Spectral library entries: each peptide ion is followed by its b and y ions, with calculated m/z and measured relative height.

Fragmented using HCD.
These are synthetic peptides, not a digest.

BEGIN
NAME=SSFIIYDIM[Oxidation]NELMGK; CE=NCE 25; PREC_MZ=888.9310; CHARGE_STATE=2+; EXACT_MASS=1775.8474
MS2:
- 147.113  3 <y1>
- 204.134  31 <y2>
- 322.140  40 <b3>
- 335.175  20 <y3>
- 435.224  72 <b4>
- 448.259  10 <y4>
- 548.308  31 <b5>
- 671.823  10 <y11++>
- 691.344  13 <y6>
- 711.371  4 <b6>
- 728.365  2 <y12++>
- 826.398  10 <b7>
- 838.380  21 <y7>
- 939.482  4 <b8>
- 951.464  15 <y8>
- 1066.491  51 <y9>
- 1229.554  100 <y10>
- 1329.603  8 <b11>
- 1342.638  46 <y11>
- 1442.687  6 <b12>
- 1455.722  4 <y12>
END

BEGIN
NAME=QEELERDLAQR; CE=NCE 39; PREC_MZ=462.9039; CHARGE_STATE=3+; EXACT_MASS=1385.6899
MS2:
- 175.119  100 <y1>
- 258.108  2 <b2>
- 303.178  29 <y2>
- 374.215  67 <y3>
- 379.717  43 <y6++>
- 393.193  2 <b6++>
- 444.238  51 <y7++>
- 487.299  66 <y4>
- 500.780  69 <y8++>
- 565.302  65 <y9++>
- 602.326  45 <y5>
- 629.823  19 <y10++>
END

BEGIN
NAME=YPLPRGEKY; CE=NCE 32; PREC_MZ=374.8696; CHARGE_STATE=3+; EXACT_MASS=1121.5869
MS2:
- 182.081  20 <y1>
- 261.123  2 <b2>
- 310.176  16 <y2>
- 375.201  20 <y6++>
- 431.743  8 <y7++>
- 471.264  3 <b8++>
- 480.269  8 <y8++>
- 496.240  4 <y4>
- 652.341  2 <y5>
- 749.394  100 <y6>
- 862.478  14 <y7>
END

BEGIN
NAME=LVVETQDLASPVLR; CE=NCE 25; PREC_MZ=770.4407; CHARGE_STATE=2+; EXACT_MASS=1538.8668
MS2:
- 175.119  39 <y1>
- 213.160  100 <b2>
- 288.203  15 <y2>
- 312.228  35 <b3>
- 441.271  29 <b4>
- 484.324  65 <y4>
- 542.318  21 <b5>
- 550.309  18 <y10++>
- 571.356  81 <y5>
- 642.393  81 <y6>
- 664.364  37 <y12++>
- 670.377  13 <b6>
- 755.477  34 <y7>
- 785.404  16 <b7>
- 870.504  62 <y8>
- 898.488  12 <b8>
- 969.525  11 <b9>
- 998.563  50 <y9>
- 1056.557  12 <b10>
- 1099.611  64 <y10>
- 1228.653  48 <y11>
- 1327.722  36 <y12>
END

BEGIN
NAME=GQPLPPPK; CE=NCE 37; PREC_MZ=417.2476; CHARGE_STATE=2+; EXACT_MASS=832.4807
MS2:
- 147.113  6 <y1>
- 186.087  19 <b2>
- 219.639  5 <y4++>
- 244.166  24 <y2>
- 341.218  65 <y3>
- 438.271  100 <y4>
- 551.355  3 <y5>
- 648.408  4 <y6>
END

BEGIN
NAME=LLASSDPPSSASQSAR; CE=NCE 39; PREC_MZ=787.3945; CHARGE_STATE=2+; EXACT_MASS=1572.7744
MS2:
- 175.119  30 <y1>
- 227.175  31 <b2>
- 246.156  5 <y2>
- 298.213  7 <b3>
- 494.246  27 <y10++>
- 548.279  5 <y5>
- 619.316  7 <y6>
- 706.348  7 <y7>
- 793.380  11 <y8>
- 890.433  28 <y9>
- 987.485  100 <y10>
END

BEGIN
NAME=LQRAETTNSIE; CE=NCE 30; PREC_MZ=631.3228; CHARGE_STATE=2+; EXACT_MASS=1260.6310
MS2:
- 148.060  49 <y1>
- 242.150  9 <b2>
- 261.145  55 <y2>
- 348.177  5 <y3>
- 350.193  3 <b6++>
- 398.251  9 <b3>
- 400.717  4 <b7++>
- 457.738  20 <b8++>
- 462.219  2 <y4>
- 469.288  6 <b4>
- 501.254  74 <b9++>
- 557.796  2 <b10++>
- 563.267  2 <y5>
- 598.331  29 <b5>
- 664.315  2 <y6>
- 699.378  24 <b6>
- 800.426  31 <b7>
- 914.469  35 <b8>
- 1001.501  100 <b9>
- 1020.496  5 <y9>
- 1114.585  14 <b10>
END

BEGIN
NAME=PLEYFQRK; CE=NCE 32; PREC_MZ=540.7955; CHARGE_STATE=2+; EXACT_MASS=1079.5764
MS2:
- 147.113  3 <y1>
- 211.144  40 <b2>
- 289.674  1 <y4++>
- 303.214  3 <y2>
- 340.187  23 <b3>
- 371.206  4 <y5++>
- 431.272  8 <y3>
- 435.727  8 <y6++>
- 467.743  4 <b7++>
- 492.269  19 <y7++>
- 503.250  4 <b4>
- 578.341  22 <y4>
- 650.318  1 <b5>
- 741.404  51 <y5>
- 778.377  1 <b6>
- 870.447  100 <y6>
- 934.478  2 <b7>
- 983.531  40 <y7>
END

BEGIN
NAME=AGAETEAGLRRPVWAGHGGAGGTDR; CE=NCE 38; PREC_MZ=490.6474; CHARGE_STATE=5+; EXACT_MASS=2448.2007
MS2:
- 129.066  52 <b2>
- 175.119  55 <y1>
- 200.103  7 <b3>
- 288.640  3 <y6++>
- 290.146  4 <y2>
- 391.194  5 <y3>
- 414.191  17 <y9++>
- 414.199  17 <y13+++>
- 442.702  4 <y10++>
- 448.215  18 <y4>
- 478.221  1 <y11++>
- 505.237  79 <y5>
- 571.260  2 <y12++>
- 576.274  32 <y6>
- 607.319  3 <y18+++>
- 625.319  7 <b19+++>
- 630.998  7 <y19+++>
- 633.295  49 <y7>
- 674.012  6 <y20+++>
- 687.012  2 <b22+++>
- 690.317  100 <y8>
- 707.695  13 <y21+++>
- 747.894  40 <b14++>
- 750.709  10 <y22+++>
- 827.375  4 <y9>
- 884.397  4 <y10>
- 937.474  3 <b19++>
- 955.434  3 <y11>
- 1141.513  2 <y12>
END

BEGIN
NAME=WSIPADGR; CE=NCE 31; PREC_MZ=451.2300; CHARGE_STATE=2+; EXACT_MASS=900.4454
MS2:
- 175.119  19 <y1>
- 232.140  37 <y2>
- 258.132  20 <y5++>
- 274.119  17 <b2>
- 314.674  2 <y6++>
- 347.167  3 <y3>
- 418.204  6 <y4>
- 515.257  100 <y5>
- 628.341  16 <y6>
- 670.320  1 <b6>
- 715.373  23 <y7>
END

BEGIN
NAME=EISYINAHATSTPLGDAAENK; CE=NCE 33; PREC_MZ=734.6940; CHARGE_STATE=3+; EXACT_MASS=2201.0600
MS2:
- 147.113  37 <y1>
- 243.134  56 <b2>
- 261.156  53 <y2>
- 390.198  12 <y3>
- 457.733  71 <y9++>
- 461.235  28 <y4>
- 508.256  20 <y10++>
- 532.273  49 <y5>
- 647.299  18 <y6>
- 704.321  100 <y7>
- 706.344  18 <y14++>
- 798.884  13 <y16++>
- 817.405  39 <y8>
- 855.426  31 <y17++>
- 914.458  100 <y9>
- 980.474  72 <y19++>
- 1015.505  20 <y10>
- 1102.537  18 <y11>
- 1203.585  18 <y12>
- 1274.622  27 <y13>
END